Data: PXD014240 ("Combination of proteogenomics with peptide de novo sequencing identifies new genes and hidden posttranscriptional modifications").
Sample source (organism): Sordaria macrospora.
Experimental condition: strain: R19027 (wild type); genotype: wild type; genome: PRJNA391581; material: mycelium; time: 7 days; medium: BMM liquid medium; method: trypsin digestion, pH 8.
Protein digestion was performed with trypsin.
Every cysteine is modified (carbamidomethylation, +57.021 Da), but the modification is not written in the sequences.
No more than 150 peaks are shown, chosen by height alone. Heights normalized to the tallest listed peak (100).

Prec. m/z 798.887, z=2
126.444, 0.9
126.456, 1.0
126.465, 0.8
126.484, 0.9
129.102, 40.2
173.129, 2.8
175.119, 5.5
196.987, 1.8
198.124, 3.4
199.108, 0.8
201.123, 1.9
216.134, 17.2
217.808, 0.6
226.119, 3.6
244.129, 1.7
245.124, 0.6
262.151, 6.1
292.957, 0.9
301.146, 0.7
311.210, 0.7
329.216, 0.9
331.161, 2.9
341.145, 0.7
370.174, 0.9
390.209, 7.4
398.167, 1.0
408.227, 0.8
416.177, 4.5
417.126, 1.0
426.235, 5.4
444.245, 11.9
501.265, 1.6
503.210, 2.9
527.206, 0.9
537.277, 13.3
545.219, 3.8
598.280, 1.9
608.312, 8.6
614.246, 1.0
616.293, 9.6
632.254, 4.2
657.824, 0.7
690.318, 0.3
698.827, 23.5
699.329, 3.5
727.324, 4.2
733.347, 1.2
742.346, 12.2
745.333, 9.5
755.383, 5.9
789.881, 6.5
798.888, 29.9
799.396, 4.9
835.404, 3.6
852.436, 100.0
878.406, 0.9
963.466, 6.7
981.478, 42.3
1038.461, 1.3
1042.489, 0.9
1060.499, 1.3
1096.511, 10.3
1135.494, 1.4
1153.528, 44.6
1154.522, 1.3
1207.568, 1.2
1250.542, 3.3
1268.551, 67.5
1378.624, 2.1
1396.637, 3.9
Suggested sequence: LSKDGDEPFAFQSR (0.99)
Monoisotopic mass: 1595.7580 Da
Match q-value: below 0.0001
Precursor neutral mass: 1595.759 Da
Order taken from the database: none
Assigned peaks: 173.129 (a2), 175.119 (y1), 198.124 (int SK-H2O), 201.123 (b2), 216.134 (int SK), 244.129 (int KD), 245.124 (y2-NH3), 262.151 (y2), 311.210 (b3-H2O), 329.216 (b3), 331.161 (int SKD), 390.209 (y3), 416.177 (int KDGD), 417.126 (int DGDE), 426.235 (b4-H2O), 444.245 (b4), 501.265 (b5), 537.277 (y4), 598.280 (b6-H2O), 608.312 (y5), 616.293 (b6), 690.318 (y12-NH3^2), 698.827 (y12^2), 699.329 (y12^2 13C), 727.324 (b7-H2O), 742.346 (y13^2), 745.333 (b7), 755.383 (y6), 789.881 (prec-H2O^2), 798.888 (prec^2), 799.396 (prec^2 13C), 835.404 (y7-NH3), 852.436 (y7), 963.466 (y8-H2O), 981.478 (y8), 1042.489 (b10-H2O), 1060.499 (b10), 1096.511 (y9), 1153.528 (y10), 1154.522 (y10 13C), 1207.568 (b11), 1250.542 (y11-H2O), 1268.551 (y11), 1378.624 (y12-H2O), 1396.637 (y12)